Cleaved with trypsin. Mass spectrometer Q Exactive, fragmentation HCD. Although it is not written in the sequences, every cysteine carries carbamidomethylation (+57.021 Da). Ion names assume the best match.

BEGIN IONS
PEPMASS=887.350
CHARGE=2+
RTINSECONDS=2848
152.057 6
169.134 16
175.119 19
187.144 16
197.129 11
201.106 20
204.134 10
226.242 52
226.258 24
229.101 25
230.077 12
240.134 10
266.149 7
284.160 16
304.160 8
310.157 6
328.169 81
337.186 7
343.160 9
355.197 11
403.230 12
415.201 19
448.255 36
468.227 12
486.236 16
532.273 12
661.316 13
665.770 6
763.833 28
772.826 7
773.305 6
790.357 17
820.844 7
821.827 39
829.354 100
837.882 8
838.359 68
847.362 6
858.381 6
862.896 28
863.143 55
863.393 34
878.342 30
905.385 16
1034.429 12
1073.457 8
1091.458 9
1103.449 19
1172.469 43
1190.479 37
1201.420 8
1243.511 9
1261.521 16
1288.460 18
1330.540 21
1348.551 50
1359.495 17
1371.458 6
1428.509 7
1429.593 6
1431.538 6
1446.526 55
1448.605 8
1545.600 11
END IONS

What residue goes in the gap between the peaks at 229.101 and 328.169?
Observed 99.068, residue mass 99.068, matched to valine (V).

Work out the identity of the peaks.
| m/z | ion |
|---|---|
| 175.119 | y1 +R |
| 304.160 | y2 +E |
| 403.230 | y3 +V |
| 532.273 | y4 +E |
| 661.316 | y5 +E |
| 790.357 | y6 +E |
| 905.385 | y7 +D |
| 1034.429 | y8 +E |
| 1201.420 | y9 +S(ph) |
| 1288.460 | y10 +S |
| 1359.495 | y11 +A |
| 1446.526 | y12 +S |
| 1545.600 | y13 +V |
| 773.305 | y13^2 |
| 821.827 | y14^2 +P |
| 229.101 | b2 +MP |
| 328.169 | b3 +V |
| 415.201 | b4 +S |
| 486.236 | b5 +A |
| 1371.458 | b12 |
| 1103.449 | y9-98 |
| 1190.479 | y10-98 |
| 1261.521 | y11-98 |
| 1348.551 | y12-98 |
| 1428.509 | y12-18 |
| 310.157 | b3-18 |
| 468.227 | b5-18 |
| 201.106 | a2 |
| 838.359 | p-98^2 |
| 878.342 | p-18^2 |
| 169.134 | int(PV-28) |
| 197.129 | int(PV) |
| 266.149 | int(PVS-18) |
| 284.160 | int(PVS) |
| 355.197 | int(PVSA) |

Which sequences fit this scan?
MPVSASS(ph)EDEEEVER
Confidence: 0.99
Runners-up: none

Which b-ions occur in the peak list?
b2, b3, b4, b5 and b12.

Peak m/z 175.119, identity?
The signal at m/z 175.119 corresponds to y1, namely the last residue (R), charge 1+.

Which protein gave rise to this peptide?
Regulator of Vps4 activity in the MVB pathway protein (ISTL5, F4ITF9), residues 820 to 834 (not unique: other genes encoding it, 5).

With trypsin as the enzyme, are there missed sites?
No missed sites.